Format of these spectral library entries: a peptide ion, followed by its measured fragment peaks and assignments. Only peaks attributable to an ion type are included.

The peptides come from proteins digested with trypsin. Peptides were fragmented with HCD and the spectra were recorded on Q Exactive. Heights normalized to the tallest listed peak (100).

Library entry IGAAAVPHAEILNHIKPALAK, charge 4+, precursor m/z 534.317
{129.10, 41} <y1-H2O>
{130.09, 23} <y1-NH3>
{143.12, 39} <a2>
{147.11, 26} <y1>
{171.11, 69} <b2>
{200.10, 89} <internal GAA>
{214.12, 40} <internal AAA>
{218.15, 24} <y2>
{242.15, 18} <b3>
{271.14, 100} <internal GAAA>
{282.18, 17} <internal PAL>
{306.16, 11} <internal PHA>
{331.23, 12} <y3>
{353.22, 15} <internal PALA>
{410.28, 9} <internal IKPA>
{435.20, 20} <internal PHAE>
{499.32, 75} <y5>
{518.97, 15} <y14+++>
{548.28, 18} <internal PHAEI>
{551.33, 27} <y15+++>
{627.42, 39} <y6>
{661.37, 16} <internal PHAEIL>
{709.43, 22} <y13++>
{740.50, 17} <y7>
{745.41, 9} <b15-H2O++>
{777.96, 11} <y14++>
{778.46, 12} <y14++ M+1>
{817.97, 12} <y15-NH3++>
{826.48, 49} <y15++>
{877.56, 12} <y8>
{991.60, 14} <y9>
{1104.69, 15} <y10>
{1346.82, 9} <y12>
{1417.85, 12} <y13>
{1418.86, 12} <y13 M+1>
P(correct): 0.99